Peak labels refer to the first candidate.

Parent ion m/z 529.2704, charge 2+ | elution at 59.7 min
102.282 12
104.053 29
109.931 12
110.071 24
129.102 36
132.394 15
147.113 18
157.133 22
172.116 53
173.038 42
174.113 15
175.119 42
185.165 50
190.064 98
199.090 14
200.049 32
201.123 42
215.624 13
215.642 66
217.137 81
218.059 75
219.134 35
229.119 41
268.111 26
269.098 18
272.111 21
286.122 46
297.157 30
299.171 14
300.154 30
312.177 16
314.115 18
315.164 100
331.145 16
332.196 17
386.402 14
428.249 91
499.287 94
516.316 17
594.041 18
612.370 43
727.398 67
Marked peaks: none
ID: no reliable match

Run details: Sample source (organism): Methanocaldococcus jannaschii. Experimental condition: material: purified recombinant glutamine amidotransferase, in-gel tryptic peptides; genotype: D110N substitution. The digestion used trypsin. Spectra were acquired on Q Exactive HF.